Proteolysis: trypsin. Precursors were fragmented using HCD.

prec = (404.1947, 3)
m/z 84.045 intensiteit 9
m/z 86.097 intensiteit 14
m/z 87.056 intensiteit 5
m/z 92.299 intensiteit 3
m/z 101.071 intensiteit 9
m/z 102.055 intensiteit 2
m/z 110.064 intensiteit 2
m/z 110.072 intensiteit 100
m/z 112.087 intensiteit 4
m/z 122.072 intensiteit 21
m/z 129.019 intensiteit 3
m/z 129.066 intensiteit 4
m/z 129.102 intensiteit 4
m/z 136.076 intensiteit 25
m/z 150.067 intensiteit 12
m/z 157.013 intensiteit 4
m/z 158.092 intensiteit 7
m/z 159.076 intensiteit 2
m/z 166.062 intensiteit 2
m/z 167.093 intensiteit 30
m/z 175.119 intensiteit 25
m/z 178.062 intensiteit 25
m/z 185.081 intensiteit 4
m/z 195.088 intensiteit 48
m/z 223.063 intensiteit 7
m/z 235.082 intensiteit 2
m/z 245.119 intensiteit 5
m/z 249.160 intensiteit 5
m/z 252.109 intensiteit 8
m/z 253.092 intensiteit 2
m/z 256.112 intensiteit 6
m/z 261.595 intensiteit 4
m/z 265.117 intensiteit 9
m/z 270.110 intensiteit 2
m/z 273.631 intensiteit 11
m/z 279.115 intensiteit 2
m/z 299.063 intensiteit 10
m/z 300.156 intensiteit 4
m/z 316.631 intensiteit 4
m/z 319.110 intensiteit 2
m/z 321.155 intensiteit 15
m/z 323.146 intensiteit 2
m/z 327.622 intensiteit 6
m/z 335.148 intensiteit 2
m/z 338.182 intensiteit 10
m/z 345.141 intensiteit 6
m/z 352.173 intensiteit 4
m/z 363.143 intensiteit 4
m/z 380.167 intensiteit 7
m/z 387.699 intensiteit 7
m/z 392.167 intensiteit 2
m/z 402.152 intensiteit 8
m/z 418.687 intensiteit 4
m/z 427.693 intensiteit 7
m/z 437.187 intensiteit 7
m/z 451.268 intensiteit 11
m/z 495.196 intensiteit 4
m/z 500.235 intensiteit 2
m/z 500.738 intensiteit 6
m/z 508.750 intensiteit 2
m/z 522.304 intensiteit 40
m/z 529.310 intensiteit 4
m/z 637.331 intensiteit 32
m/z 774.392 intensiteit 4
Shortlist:
  GHGANHDALYR	0.99
Mods: none
Elemental formula: C51H75N19O16
Precursor error: -1.4 ppm
Cleavages seen: 9 of 10
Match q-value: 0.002
Precursor neutral mass: 1209.562 Da
Specificity: one end was not made by the enzyme
Order not shown by the fragments: G1-H2
Peak annotations: 86.097 -> imm L/I | 87.056 -> imm N | 101.071 -> internal-GA-CO | 110.072 -> imm H | 112.087 -> imm R-NH3 | 129.066 -> internal-GA | 136.076 -> imm Y | 158.092 -> y1-NH3 | 167.093 -> a2 | 175.119 -> y1 | 195.088 -> b2 | 252.109 -> b3 | 253.092 -> internal-HD | 279.115 -> b6-NH3²⁺ | 300.156 -> internal-DAL | 321.155 -> y2-NH3 | 323.146 -> b4 | 338.182 -> y2 | 345.141 -> b7²⁺ | 380.167 -> internal-HGAN | 387.699 -> y6²⁺ | 437.187 -> b5 | 451.268 -> y3 | 500.235 -> y9-NH3²⁺ | 508.750 -> y9²⁺ | 522.304 -> y4 | 637.331 -> y5 | 774.392 -> y6